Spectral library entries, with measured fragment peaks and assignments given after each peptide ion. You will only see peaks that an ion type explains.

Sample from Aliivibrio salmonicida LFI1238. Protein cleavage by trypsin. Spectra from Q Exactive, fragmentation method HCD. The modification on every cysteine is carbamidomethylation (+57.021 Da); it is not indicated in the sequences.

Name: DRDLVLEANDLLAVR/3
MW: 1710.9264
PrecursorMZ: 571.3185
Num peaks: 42
143.118 7 int. AV-CO
158.092 7 y1-NH3
171.113 5 int. AV
175.119 45 y1
185.165 5 int. LV-CO
186.087 8 int. AN
199.180 7 int. LL-CO
201.123 10 int. DL-CO
213.160 4 int. LV
215.139 12 int. LE-CO
227.176 5 int. LL
229.118 6 int. DL
230.077 10 int. ND
243.134 17 int. LE
255.109 5 b2-NH3
257.161 9 y2-NH3
272.135 5 b2
274.187 17 y2
301.114 12 int. AND
328.199 7 y3-NH3
343.161 6 int. NDL
345.224 66 y3
370.136 6 b3-NH3
387.162 16 b3
441.281 4 y4-NH3
458.308 86 y4
472.252 6 a4
500.246 32 b4
599.315 100 b5
684.404 14 a6
686.419 34 y6
712.398 57 b6
783.435 7 y7-NH3
800.462 41 y7
813.450 10 a7
841.441 50 b7
854.474 10 y8-NH3
871.500 29 y8
912.478 13 b8
983.520 8 y9-NH3
1000.543 14 y9
1141.547 21 b10
Estimated probability: 99%

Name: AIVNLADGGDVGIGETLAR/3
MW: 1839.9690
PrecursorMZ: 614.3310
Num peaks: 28
143.118 18 int. GI-CO
157.133 24 a2
158.092 5 y1-NH3
171.113 8 int. GI
175.119 23 y1
185.128 22 b2
187.071 6 int. AD
200.139 5 int. NL-CO
214.118 9 int. VN
228.134 8 int. NL
230.077 5 int. DGG
246.156 6 y2
284.197 5 b3
288.119 5 int. GET
299.171 7 int. NLA
327.203 6 int. IVN
345.104 5 int. DGGD
359.240 7 y3
398.239 10 b4
460.287 22 y4
511.324 8 b5
582.362 5 b6
589.331 13 y5
628.341 5 y6-H2O
646.352 100 y6
759.435 12 y7
816.457 47 y8
926.455 8 b10
Estimated probability: 99%

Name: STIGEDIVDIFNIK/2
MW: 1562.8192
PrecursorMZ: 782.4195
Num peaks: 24
120.081 98 immonium F
129.102 78 y1-H2O
130.086 35 y1-NH3
147.113 65 y1
161.092 48 a2
171.076 54 b2-H2O
189.087 100 b2
260.197 36 y2
284.160 91 b3-H2O
300.155 37 int. IGE
302.098 59 int. GED
328.186 35 int. DIV
357.213 30 y3-NH3
374.240 66 y3
375.203 29 int. IFN
415.182 69 int. IGED
490.230 20 int. DIFN
521.308 92 y4
634.392 54 y5
749.419 68 y6
848.488 89 y7
961.571 31 y8
1076.600 47 y9
1262.665 67 y11
Estimated probability: 99%

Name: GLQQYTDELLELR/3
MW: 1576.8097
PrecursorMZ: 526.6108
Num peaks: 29
136.076 33 immonium Y
143.118 45 a2
158.092 12 y1-NH3
171.113 19 b2
175.119 39 y1
199.180 9 int. LL-CO
215.139 15 int. EL-CO
217.082 13 int. TD
227.175 5 int. LL
237.123 6 int. YT-CO
243.134 16 int. EL
245.077 13 int. DE
247.108 8 int. YT-H2O
257.124 17 int. QQ
265.118 5 int. YT
265.668 7 y4²⁺
271.176 15 a3
288.203 80 y2
299.171 12 b3
346.124 7 int. TDE
399.235 9 y3-H2O
417.245 67 y3
427.230 6 b4
530.329 100 y4
643.413 36 y5
754.446 5 y6-H2O
772.456 13 y6
887.482 14 y7
988.533 7 y8
Estimated probability: 99%